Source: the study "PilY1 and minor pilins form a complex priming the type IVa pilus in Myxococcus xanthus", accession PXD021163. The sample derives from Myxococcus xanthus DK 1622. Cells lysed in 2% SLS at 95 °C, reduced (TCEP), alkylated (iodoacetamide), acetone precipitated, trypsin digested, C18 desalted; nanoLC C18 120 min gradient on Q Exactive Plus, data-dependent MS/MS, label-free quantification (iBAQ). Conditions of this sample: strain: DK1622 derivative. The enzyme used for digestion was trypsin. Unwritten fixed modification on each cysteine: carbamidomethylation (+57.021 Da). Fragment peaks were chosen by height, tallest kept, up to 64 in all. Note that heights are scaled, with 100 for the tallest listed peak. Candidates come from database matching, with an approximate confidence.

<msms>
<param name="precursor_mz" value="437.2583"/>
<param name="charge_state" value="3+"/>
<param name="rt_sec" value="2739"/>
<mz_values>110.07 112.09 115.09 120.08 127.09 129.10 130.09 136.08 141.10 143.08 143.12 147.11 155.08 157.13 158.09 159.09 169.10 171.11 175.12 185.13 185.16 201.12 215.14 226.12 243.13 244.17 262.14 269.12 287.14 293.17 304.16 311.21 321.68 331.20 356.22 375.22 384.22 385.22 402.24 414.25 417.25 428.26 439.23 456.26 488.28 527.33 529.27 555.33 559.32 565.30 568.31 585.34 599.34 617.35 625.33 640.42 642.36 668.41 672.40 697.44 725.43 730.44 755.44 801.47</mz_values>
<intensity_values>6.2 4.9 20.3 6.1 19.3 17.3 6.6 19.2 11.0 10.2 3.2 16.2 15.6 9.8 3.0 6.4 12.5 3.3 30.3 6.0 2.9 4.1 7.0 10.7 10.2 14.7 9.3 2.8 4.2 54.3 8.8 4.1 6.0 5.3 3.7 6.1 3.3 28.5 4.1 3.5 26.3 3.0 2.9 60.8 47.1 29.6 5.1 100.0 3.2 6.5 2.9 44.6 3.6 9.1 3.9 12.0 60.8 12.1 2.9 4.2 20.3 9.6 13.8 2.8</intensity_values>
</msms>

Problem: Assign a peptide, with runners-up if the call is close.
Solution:
  RIDAVLGPAIER (0.99)

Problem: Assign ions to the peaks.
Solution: b5 at 555.33; b4 at 456.26; y6 at 642.36; y5 2+ at 293.17; y4 at 488.28; y5 at 585.34; y1 at 175.12; a5 at 527.33; b3 at 385.22; y3 at 417.25; b7 at 725.43; b2-NH3 2+ at 127.09; int. GP at 155.08; y7 at 755.44; int. PA at 169.10; b6 at 668.41; a6 at 640.42; int. PA-CO at 141.10; int. GPA at 226.12; int. IE at 243.13; int. AI-CO at 157.13; y2 at 304.16; int. IE-CO at 215.14; int. AI at 185.13; y6 2+ at 321.68; R-NH3 immonium at 112.09; a7 at 697.44; y2-NH3 at 287.14; y6-NH3 at 625.33; int. AV at 171.11; int. AV-CO at 143.12; b11-H2O 2+ at 559.32; y1-NH3 at 158.09; a4 at 428.26; b4-NH3 at 439.23; y5-NH3 at 568.31

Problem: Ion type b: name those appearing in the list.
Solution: b3, b4, b5, b6 and b7.

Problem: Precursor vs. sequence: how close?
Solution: Taking 437.2577 as the calculated m/z, the error equals +1.3 ppm.